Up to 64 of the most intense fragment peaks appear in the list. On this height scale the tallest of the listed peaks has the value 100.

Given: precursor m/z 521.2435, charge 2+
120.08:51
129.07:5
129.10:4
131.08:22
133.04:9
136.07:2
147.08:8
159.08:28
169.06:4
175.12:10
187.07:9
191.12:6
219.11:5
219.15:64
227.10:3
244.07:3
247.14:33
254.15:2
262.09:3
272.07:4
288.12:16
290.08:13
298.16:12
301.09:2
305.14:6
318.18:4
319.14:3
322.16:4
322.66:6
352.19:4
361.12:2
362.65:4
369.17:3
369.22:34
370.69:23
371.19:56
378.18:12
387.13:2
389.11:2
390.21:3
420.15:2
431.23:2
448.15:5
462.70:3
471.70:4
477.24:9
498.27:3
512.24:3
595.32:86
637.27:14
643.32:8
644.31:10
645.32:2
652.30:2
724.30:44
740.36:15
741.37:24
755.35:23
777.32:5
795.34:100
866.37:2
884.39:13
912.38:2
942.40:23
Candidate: VFASC(cam)SNTR
Confidence in the match: high, 99%
Modified residues: carbamidomethylation on C5 | Theoretical neutral mass: 1040.4709 Da | Mass error: +1.5 ppm | Cleavages seen: 7 of 8 | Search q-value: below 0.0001 | Species: Caenorhabditis elegans | Neutral mass: 1040.472 Da
Interpreted peaks: y7 = 795.34, a2 = 219.15, F immonium = 120.08, y6 = 724.30, b2 = 247.14, AS internal = 159.08, y8 = 942.40, AS-CO internal = 131.08, y5 = 637.27, y1 = 175.12, y4 = 477.24, C(cam) immonium = 133.04, FA-CO internal = 191.12, FA internal = 219.11, y7-H2O = 777.32, b3 = 318.18, y8++ = 471.70, y6++ = 362.65, precursor-H2O++ = 512.24, y8-H2O++ = 462.70, y5++ = 319.14, y3 = 390.21

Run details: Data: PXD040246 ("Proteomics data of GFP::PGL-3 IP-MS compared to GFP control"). Sample organism: Caenorhabditis elegans. The digesting enzyme was trypsin. Instrument = Orbitrap Exploris 480; fragmentation = HCD.